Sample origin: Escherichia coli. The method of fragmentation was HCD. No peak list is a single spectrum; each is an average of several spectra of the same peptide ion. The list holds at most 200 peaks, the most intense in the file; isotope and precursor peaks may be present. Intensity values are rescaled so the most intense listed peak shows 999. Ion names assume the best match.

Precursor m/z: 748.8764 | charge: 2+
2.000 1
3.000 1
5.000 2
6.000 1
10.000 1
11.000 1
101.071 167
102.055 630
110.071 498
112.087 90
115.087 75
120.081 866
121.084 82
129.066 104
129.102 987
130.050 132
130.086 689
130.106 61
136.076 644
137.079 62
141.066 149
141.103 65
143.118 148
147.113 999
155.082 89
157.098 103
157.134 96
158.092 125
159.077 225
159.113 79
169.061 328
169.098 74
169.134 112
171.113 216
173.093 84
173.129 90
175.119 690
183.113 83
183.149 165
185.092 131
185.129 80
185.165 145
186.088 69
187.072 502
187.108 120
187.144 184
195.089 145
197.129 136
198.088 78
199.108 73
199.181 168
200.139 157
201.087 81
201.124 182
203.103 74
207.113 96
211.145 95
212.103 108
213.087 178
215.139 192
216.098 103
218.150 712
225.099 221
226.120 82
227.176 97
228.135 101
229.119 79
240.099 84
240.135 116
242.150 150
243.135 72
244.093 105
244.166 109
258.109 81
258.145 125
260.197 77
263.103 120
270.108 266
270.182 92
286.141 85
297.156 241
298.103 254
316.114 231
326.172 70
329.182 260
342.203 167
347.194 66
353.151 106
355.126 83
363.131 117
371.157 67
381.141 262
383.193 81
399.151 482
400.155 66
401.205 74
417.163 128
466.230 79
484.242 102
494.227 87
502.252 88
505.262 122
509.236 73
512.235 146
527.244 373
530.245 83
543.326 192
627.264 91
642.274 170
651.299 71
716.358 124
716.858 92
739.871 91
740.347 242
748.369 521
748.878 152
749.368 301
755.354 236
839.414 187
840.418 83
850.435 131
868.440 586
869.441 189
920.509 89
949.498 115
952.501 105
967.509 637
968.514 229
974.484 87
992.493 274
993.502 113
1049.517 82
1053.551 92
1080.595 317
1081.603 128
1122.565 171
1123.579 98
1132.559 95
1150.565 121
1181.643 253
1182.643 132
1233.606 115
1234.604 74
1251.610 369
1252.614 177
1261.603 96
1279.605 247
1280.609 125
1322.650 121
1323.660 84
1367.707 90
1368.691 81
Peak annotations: 102.06 -> a(1), 129.10 -> y(1)-H2O, 130.09 -> y(1)-NH3, 130.11 -> y(1)-H2O M+1, 147.11 -> y(1), 159.08 -> a(2), 169.06 -> b(2)-H2O, 173.09 -> EA-CO internal, 187.07 -> b(2), 187.14 -> TL-CO internal, 197.13 -> TL-H2O internal, 199.18 -> LL-CO internal, 200.14 -> y(2)-H2O, 201.09 -> EA internal, 201.12 -> y(2)-NH3, 215.14 -> TL internal, 218.15 -> y(2), 227.18 -> LL internal, 298.10 -> b(3)-H2O, 316.11 -> b(3), 329.18 -> y(3)-H2O, 347.19 -> y(3), 399.15 -> b(4)-H2O, 400.16 -> b(4)-H2O M+1, 401.21 -> GETL internal, 417.16 -> b(4), 502.25 -> a(5), 505.26 -> y(5), 512.24 -> b(5)-H2O, 530.25 -> b(5), 642.27 -> y(6), 739.87 -> precursor-H2O++, 748.88 -> precursor++, 755.35 -> y(7), 850.44 -> y(8)-H2O, 868.44 -> y(8), 869.44 -> y(8) M+1, 949.50 -> y(9)-H2O, 967.51 -> y(9), 968.51 -> y(9) M+1, 974.48 -> b(9)-H2O, 992.49 -> b(9), 993.50 -> b(9) M+1, 1049.52 -> b(10), 1080.60 -> y(10), 1081.60 -> y(10) M+1, 1122.57 -> a(11), 1123.58 -> a(11) M+1, 1132.56 -> b(11)-H2O, 1150.57 -> b(11), 1181.64 -> y(11), 1182.64 -> y(11) M+1, 1251.61 -> a(12), 1252.61 -> a(12) M+1, 1261.60 -> b(12)-H2O, 1279.61 -> b(12), 1280.61 -> b(12) M+1, 1367.71 -> y(13), 1368.69 -> y(13) M+1
Sequence: EGETLVLLDGTEAK and a sodium ion in place of a proton (+21.982 Da), position not fixed by the fragments
Chance of being right: 99%
Protein: Phenylalanine--tRNA ligase beta subunit (pheT, P07395)